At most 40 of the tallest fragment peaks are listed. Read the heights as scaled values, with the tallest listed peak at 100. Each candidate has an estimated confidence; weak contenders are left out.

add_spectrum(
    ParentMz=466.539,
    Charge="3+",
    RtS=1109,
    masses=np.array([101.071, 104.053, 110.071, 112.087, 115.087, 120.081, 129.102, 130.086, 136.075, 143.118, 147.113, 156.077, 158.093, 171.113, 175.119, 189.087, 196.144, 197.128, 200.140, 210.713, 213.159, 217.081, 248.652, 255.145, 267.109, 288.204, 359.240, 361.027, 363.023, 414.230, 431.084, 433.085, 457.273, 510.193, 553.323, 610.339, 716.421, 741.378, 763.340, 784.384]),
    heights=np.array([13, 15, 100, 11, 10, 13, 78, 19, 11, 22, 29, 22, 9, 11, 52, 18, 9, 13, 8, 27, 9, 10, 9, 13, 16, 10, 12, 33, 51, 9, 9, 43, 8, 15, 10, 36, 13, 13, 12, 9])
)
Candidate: HEAGDM(ox)MGGHAIR, 0.90; or HEAGDMM(ox)GGHAIR, 0.05
Positional isomers that this scan does not fully resolve.
Chemical formula: C55H88N20O19S2; Calculated mass: 1396.5976 Da; Share of listed intensity explained: 37%; Bond coverage: 9 of 12; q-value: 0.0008; Residues the ladder does not order: H1-E2, A3-D5
Fragment annotation under the best match: 175.119 (y1), 288.204 (y2), 359.240 (y3), 248.652 (y4 2+), 553.323 (y5), 610.339 (y6), 741.378 (y7), 267.109 (b2), 510.193 (b5), 158.093 (y1-NH3), 104.053 (imm. M), 110.071 (imm. H), 112.087 (imm. R-NH3)

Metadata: Taxonomy: Mus musculus. The study seeks proteins that bind CHCHD2 in liver cells. Human CHCHD2 was overexpressed in primary mouse hepatocytes by adenovirus, and lysates were immunoprecipitated with an anti-CHCHD2 antibody or with rabbit IgG as a control. Bound proteins were identified by proteomics. Adenoviral human CHCHD2 overexpression in primary mouse hepatocytes; lysate precleared with protein A/G agarose, immunoprecipitated with anti-CHCHD2 or rabbit IgG, eluted in SDS loading buffer at 95°C; LC-MS/MS on Q Exactive HF. Experimental condition: material: primary hepatocytes; genotype: overexpression of human CHCHD2 (adenovirus); extract: co-immunoprecipitation eluate. Enzyme: trypsin. Acquired on Q Exactive HF.